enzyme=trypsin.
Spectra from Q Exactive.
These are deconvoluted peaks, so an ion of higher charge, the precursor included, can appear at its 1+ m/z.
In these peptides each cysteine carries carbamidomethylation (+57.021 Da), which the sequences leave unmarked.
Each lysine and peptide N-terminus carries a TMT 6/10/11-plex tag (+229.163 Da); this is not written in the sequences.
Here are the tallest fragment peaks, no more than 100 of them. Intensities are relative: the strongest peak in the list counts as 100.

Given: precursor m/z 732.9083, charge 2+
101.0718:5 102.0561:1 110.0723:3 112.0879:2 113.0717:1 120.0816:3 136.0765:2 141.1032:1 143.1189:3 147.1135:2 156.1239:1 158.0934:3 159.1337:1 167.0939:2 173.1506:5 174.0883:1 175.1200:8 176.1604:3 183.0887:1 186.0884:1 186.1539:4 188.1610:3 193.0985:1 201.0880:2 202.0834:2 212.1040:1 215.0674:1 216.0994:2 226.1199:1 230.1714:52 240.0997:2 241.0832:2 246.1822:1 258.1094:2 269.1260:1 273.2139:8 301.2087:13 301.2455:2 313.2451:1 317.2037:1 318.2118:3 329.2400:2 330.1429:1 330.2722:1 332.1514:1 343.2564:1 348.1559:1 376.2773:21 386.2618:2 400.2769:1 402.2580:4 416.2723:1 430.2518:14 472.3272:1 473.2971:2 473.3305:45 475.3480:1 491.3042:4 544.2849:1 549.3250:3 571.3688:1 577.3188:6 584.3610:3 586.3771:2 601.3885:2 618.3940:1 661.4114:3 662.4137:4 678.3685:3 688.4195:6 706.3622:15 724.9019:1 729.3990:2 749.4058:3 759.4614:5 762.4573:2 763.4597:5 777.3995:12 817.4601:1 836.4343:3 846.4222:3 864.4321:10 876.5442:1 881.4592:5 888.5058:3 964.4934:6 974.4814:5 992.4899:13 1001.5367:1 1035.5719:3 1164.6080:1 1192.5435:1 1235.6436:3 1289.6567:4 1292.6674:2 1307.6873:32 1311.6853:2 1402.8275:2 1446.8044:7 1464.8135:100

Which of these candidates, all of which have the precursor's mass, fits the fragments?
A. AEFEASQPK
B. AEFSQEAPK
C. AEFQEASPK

Option A.

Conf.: 99%
Peaks accounted for: 101.0718 imm. Q; 102.0561 imm. E; 120.0816 imm. F; 230.1714 tag ion; 273.2139 a1+; 301.2087 b1+; 330.1429 internal FEA-H2O; 348.1559 internal FEA; 376.2773 y1+; 402.2580 a2+; 430.2518 b2+; 473.3305 y2+; 549.3250 a3+; 577.3188 b3+; 584.3610 y3-NH3+; 601.3885 y3+; 678.3685 a4+; 688.4195 y4+; 706.3622 b4+; 749.4058 a5+; 759.4614 y5+; 777.3995 b5+; 836.4343 a6+; 846.4222 b6-H2O+; 864.4321 b6+; 888.5058 y6+; 964.4934 a7+; 974.4814 b7-H2O+; 992.4899 b7+; 1035.5719 y7+; 1164.6080 y8+; 1464.8135 precursor+